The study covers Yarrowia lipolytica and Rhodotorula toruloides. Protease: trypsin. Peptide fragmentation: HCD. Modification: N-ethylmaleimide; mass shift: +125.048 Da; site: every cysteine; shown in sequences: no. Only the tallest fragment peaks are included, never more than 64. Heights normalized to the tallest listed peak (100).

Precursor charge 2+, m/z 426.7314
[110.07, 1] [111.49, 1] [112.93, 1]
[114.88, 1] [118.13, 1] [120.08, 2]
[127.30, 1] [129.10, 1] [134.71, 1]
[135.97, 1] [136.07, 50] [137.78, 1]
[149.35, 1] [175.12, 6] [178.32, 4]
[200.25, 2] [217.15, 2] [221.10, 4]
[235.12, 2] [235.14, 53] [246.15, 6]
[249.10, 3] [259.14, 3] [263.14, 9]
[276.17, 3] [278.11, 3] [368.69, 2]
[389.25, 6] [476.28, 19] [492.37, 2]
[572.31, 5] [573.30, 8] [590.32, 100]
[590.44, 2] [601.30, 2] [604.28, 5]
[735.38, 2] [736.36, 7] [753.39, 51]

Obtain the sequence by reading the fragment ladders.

Precursor record: m/z 426.7314 | charge 2+ | neutral mass 851.448 Da.

y ladder as read from the C-terminus, with water plus a proton (19.018) as the base:
y1 175.12: +156.10 = R
y2 276.17: +101.05 = T
y3 389.25: +113.08 = L/I
y4 476.28: +87.03 = S
y5 590.32: +114.04 = N
y6 753.39: +163.07 = Y
Difference between MH+ and the last y ion: 99.07 = V

VYNSLTR matches; calculated mass 851.450 Da. The ladders do not distinguish L from I.

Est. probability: 0.99
What each peak is: [(590.32, "y5"), (235.14, "a2"), (753.39, "y6"), (136.07, "imm. Y"), (476.28, "y4"), (263.14, "b2"), (573.30, "y5-NH3"), (736.36, "y6-NH3"), (175.12, "y1"), (389.25, "y3"), (572.31, "y5-H2O"), (276.17, "y2"), (259.14, "y2-NH3"), (278.11, "int. YN"), (735.38, "y6-H2O")]